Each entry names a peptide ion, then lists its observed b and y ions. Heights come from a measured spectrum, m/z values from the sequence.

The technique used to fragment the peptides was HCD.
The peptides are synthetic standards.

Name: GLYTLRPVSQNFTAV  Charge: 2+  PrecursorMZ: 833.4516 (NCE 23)
118.086[0.023] y1
171.113[0.033] b2
189.123[0.156] y2
290.171[0.260] y3
334.176[0.078] b3
435.224[0.086] b4
437.239[0.084] y4
548.308[0.044] b5
551.282[0.049] y5
558.314[0.021] b10++
615.336[0.228] b11++
616.343[0.013] y11++
666.867[0.039] y12++
679.341[0.039] y6
688.870[0.577] b12++
704.409[0.775] b6
739.394[1.000] b13++
748.399[0.061] y13++
774.912[0.638] b14++
801.462[0.015] b7
900.530[0.386] b8
962.494[0.298] y9
987.562[0.087] b9
1115.621[0.219] b10
1118.595[0.142] y10
1229.664[0.208] b11
1231.679[0.073] y11
1332.727[0.078] y12
1376.732[0.333] b12
1477.780[0.086] b13
1495.790[0.013] y13

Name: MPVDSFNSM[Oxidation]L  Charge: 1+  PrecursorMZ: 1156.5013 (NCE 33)
229.101[0.371] b2
279.137[0.387] y2
328.169[0.871] b3
366.169[0.398] y3
443.196[1.000] b4
480.212[0.070] y4
530.228[0.706] b5
677.296[0.310] b6
791.339[0.410] b7
878.371[0.237] b8
1025.461[0.136] y9

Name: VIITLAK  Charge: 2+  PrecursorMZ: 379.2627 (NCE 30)
147.113[0.130] y1
213.160[0.235] b2
218.150[0.162] y2
331.234[0.138] y3
432.282[0.219] y4
545.366[1.000] y5
658.450[0.275] y6

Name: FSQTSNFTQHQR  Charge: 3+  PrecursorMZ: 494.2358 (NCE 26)
175.119[0.063] y1
220.622[0.015] y3++
235.108[0.225] b2
284.651[0.007] y4++
303.178[0.123] y2
335.175[0.057] y5++
363.166[0.016] b3
408.709[0.062] y6++
440.236[0.181] y3
464.214[0.021] b4
465.731[0.114] y7++
509.247[0.326] y8++
559.771[0.917] y9++
568.295[0.143] y4
623.800[0.486] y10++
665.289[0.023] b6
667.316[1.000] y11++
669.343[0.219] y5
816.411[0.102] y6
930.454[0.070] y7
1017.486[0.100] y8
1118.534[0.071] y9

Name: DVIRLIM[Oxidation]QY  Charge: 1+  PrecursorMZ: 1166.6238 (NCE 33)
215.103[0.215] b2
310.140[0.235] y2
328.187[0.242] b3
457.175[0.276] y3
484.288[1.000] b4
597.372[0.270] b5
710.456[0.374] b6
985.550[0.260] b8
1051.597[0.767] y8

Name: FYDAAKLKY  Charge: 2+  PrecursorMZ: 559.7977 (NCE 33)
182.081[0.184] y1
310.176[0.192] y2
311.139[0.225] b2
347.218[0.021] y6++
404.732[0.057] y7++
423.260[0.103] y3
426.166[0.286] b3
486.263[0.149] y8++
497.203[0.054] b4
551.355[0.147] y4
568.240[0.041] b5
622.392[0.196] y5
693.429[0.301] y6
696.335[0.023] b6
808.456[1.000] y7
937.514[0.019] b8
971.520[0.281] y8

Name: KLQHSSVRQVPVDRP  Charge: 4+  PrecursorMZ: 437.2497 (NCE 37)
116.071[0.149] y1
242.186[0.036] b2
243.637[0.012] y4++
254.156[0.062] b4++
272.172[0.770] y2
292.164[0.205] y5++
297.672[0.015] b5++
312.851[0.015] b8+++
341.188[0.019] b6++
355.537[0.065] b9+++
355.877[0.019] y9+++
370.245[0.080] b3
387.199[0.482] y3
388.560[0.015] b10+++
459.585[0.140] y12+++
468.772[0.189] b8++
483.778[0.043] y8++
486.267[0.641] y4
507.304[0.062] b4
532.802[0.141] b9++
533.312[0.162] y9++
539.966[0.016] y14+++
576.828[0.325] y10++
582.336[0.098] b10++
583.320[1.000] y5
594.336[0.010] b5
620.344[0.728] y11++
681.368[0.022] b6
682.388[0.065] y6
688.873[0.368] y12++
752.903[0.049] y13++
809.445[0.010] y14++
810.447[0.061] y7

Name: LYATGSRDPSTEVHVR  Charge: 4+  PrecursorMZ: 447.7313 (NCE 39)
175.119[1.000] y1
206.127[0.343] y3++
255.661[0.172] y4++
274.187[0.435] y2
277.155[0.186] b2
370.706[0.031] y6++
411.246[0.937] y3
428.221[0.032] y11+++
447.229[0.134] y12+++
462.749[0.085] y8++
480.911[0.026] y13+++
510.315[0.845] y4
598.313[0.048] y10++
639.357[0.436] y5
641.829[0.100] y11++
670.339[0.913] y12++
720.863[0.906] y13++
740.405[0.406] y6
756.382[0.373] y14++
827.437[0.216] y7
924.490[0.754] y8
1039.517[0.088] y9

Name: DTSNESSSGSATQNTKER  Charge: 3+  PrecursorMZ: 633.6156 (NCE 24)
175.119[0.008] y1
217.082[0.224] b2
304.114[0.016] b3
304.162[0.006] y2
324.177[0.007] y5++
418.157[0.043] b4
438.730[0.018] y7++
474.249[0.017] y8++
517.765[0.025] y9++
546.276[0.101] y10++
547.199[0.129] b5
589.792[0.156] y11++
633.308[0.455] y12++
647.347[0.008] y5
676.824[0.970] y13++
721.263[0.004] b7
741.345[0.438] y14++
775.406[0.010] y6
798.366[0.444] y15++
808.296[0.005] b8
841.882[1.000] y16++
876.453[0.015] y7
947.490[0.008] y8
1091.544[0.005] y10
1178.576[0.007] y11

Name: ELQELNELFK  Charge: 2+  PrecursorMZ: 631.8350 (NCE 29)
147.113[0.252] y1
243.134[0.176] b2
294.181[0.363] y2
371.193[0.111] b3
382.221[0.023] y6++
407.265[0.195] y3
500.235[0.054] b4
510.772[0.107] y8++
536.308[0.184] y4
567.314[0.036] y9++
613.319[0.013] b5
650.351[0.642] y5
727.362[0.037] b6
763.435[0.687] y6
856.405[0.034] b7
892.477[1.000] y7
1020.536[0.460] y8
1133.620[0.012] y9